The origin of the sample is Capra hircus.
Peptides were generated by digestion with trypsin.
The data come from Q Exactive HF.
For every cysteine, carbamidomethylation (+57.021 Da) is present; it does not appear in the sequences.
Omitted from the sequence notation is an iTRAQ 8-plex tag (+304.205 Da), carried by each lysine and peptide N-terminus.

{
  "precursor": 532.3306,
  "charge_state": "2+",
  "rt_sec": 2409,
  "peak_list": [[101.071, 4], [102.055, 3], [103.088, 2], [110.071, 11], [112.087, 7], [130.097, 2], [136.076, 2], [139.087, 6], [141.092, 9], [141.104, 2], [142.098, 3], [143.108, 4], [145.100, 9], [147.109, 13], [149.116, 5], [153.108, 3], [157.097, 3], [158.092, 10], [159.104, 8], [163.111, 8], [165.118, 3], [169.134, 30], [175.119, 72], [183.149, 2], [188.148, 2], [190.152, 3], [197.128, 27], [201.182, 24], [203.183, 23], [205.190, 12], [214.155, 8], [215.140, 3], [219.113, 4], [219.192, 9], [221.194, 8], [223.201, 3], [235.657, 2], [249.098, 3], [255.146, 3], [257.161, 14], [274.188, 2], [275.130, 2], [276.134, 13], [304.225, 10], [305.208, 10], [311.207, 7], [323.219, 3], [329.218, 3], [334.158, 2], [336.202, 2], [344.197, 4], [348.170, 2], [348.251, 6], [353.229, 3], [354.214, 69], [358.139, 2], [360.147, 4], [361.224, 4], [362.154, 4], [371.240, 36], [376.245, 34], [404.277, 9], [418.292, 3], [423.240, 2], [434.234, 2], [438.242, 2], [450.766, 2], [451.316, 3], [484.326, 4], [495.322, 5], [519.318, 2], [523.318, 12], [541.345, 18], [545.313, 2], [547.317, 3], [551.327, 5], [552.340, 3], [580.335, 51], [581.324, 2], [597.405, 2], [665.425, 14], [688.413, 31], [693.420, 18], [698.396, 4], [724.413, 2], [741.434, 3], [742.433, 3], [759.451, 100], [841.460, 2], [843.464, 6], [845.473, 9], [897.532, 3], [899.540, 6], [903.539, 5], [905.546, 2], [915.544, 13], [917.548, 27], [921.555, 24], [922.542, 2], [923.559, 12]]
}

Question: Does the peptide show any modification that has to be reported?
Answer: The answer is no.

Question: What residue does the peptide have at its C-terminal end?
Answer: Arginine (R).

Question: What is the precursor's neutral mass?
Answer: 1062.647 Da, i.e. (m/z − 1.00728) × 2.

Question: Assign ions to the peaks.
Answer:
175.119	y1
274.188	y2
371.240	y3
484.326	y4
541.345	y5
688.413	y6
523.318	b2
580.335	b3
693.420	b4
158.092	y1-NH3
257.161	y2-NH3
353.229	y3-H2O
354.214	y3-NH3
348.251	a1
495.322	a2
552.340	a3
665.425	a4
112.087	Imm-R-NH3

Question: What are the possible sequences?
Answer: AFGIPVR
Confidence in the match: confident, 99%
Close rivals: n/a

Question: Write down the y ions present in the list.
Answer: y1, y2, y3, y4, y5 and y6.